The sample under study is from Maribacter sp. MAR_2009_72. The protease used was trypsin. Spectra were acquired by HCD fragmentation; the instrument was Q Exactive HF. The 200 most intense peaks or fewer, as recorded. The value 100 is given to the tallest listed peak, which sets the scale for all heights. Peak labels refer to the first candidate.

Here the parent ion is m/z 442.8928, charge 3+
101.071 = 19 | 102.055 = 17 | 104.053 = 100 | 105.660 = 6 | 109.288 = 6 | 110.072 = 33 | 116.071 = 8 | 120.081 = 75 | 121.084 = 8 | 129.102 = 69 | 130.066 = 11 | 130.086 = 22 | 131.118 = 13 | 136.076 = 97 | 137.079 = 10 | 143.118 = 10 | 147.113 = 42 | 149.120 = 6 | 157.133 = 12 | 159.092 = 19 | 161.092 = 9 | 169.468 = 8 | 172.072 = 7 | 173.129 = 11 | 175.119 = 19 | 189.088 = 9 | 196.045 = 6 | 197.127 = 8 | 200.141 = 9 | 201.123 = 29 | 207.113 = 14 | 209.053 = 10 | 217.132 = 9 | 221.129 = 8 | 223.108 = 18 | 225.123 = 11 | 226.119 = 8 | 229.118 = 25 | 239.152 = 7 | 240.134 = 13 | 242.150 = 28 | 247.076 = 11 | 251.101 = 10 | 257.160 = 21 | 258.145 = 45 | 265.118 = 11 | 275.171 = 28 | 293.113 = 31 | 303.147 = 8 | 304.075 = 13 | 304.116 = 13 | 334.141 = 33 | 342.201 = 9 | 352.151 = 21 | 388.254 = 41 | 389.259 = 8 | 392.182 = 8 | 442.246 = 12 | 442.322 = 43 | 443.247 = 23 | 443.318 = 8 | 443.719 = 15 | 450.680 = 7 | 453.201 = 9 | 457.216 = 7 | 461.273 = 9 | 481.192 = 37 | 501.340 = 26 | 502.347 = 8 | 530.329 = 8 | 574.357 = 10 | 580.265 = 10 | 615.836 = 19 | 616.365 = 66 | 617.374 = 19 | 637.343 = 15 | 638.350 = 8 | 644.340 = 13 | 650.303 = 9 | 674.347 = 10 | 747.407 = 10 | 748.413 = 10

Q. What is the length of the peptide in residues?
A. 11 residues.

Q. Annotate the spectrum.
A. y1 +K (147.11), y2 +Q (275.17), y3 +I (388.25), y4 +L (501.34), y5 +D (616.37), y6 +M (747.41), b2 +TS (189.09), b3 +Y (352.15), b4 +E (481.19), b5 +V (580.27), y1-H2O (129.10), y1-NH3 (130.09), y2-H2O (257.16), y2-NH3 (258.15), b3-H2O (334.14), a2 (161.09), a4 (453.20), int. EV-CO (201.12), int. SY-CO (223.11), int. EV (229.12), int. IQ (242.15), int. MD (247.08), int. SY (251.10), int. YE-CO (265.12), int. YE (293.11), int. DLI (342.20), int. YEV (392.18), Q immonium (101.07), E immonium (102.06), M immonium (104.05), Y immonium (136.08), Y immonium isotope (137.08), y3 isotope (389.26), y4 isotope (502.35), y5 isotope (617.37)

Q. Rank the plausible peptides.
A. TSYEVMDLIQK - confident, 99%

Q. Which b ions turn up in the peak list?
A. b2, b3, b4 and b5.